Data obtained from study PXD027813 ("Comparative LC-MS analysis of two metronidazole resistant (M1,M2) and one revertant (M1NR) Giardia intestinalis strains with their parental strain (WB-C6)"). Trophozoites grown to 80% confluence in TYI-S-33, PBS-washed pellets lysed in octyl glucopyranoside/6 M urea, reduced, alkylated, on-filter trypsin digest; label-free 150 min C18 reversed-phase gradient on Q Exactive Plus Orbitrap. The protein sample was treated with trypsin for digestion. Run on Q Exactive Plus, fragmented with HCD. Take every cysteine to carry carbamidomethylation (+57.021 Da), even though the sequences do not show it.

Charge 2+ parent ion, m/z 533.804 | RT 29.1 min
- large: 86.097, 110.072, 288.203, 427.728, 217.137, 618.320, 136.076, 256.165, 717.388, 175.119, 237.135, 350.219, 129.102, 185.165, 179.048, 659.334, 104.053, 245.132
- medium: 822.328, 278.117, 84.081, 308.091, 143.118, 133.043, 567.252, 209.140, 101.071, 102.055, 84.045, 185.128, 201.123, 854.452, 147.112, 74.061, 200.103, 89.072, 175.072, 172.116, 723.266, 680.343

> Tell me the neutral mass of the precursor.
1065.593 Da, from (m/z − 1.00728) × 2.

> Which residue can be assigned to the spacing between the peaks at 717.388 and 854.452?
It works out to 137.064, which fits histidine (H) (residue mass 137.059).

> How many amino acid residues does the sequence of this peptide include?
Number of residues: 9.

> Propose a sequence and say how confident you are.
* LVHVTNDLR 0.99

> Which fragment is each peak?
175.119: y1
288.203: y2
618.320: y5
717.388: y6
854.452: y7
427.728: y7 2+
350.219: b3
185.165: a2
201.123: int(VT)
209.140: int(VH-CO)
237.135: int(VH)
74.061: immonium T
86.097: immonium L/I
110.072: immonium H

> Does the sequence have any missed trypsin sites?
No, none.

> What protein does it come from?
Prefoldin subunit 2 (GL50803_0011713, A8BM24, Giardia intestinalis), residues 27 to 35.

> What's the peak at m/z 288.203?
That's y2 at m/z 288.203, in other words the last 2 residues (LR), charge 1+.

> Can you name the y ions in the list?
y1, y2, y5, y6 and y7.